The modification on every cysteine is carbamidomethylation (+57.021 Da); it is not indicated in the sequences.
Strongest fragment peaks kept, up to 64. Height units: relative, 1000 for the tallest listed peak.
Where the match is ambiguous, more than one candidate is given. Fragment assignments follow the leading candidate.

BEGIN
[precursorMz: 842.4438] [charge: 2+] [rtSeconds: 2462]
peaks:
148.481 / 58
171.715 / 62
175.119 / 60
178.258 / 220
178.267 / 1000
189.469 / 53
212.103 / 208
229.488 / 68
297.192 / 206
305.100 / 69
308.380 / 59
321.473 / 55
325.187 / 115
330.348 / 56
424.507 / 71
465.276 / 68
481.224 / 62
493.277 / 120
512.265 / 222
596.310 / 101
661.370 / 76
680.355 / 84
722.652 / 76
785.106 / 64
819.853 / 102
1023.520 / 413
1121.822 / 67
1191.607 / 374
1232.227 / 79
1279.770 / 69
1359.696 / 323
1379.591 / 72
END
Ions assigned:
  1023.520 y(11)
  1191.607 y(13)
  1359.696 y(15)
  512.265 y(11) 2+
  212.103 b(3)
  297.192 a(4)
  493.277 b(6)
  325.187 b(4)
  596.310 y(13) 2+
  680.355 y(15) 2+
  661.370 b(8)
  175.119 y(1)
Proposed sequence: PGGLPAPAPGPTSSPGPAR - probable
Chemical formula: C74H118N22O23
Calculated monoisotopic mass: 1682.8740 Da
Precursor mass error: -0.6 ppm
Intensity explained: 49%
Backbone bonds with an ion: 5 of 18
Protein match: Tetratricopeptide repeat domain 9B (TTC9B, A0A8I5NIR5)

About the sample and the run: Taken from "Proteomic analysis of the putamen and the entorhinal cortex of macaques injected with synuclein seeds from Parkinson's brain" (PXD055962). Digestion enzyme: trypsin. MS instrument: Orbitrap Fusion Lumos | fragmentation: HCD.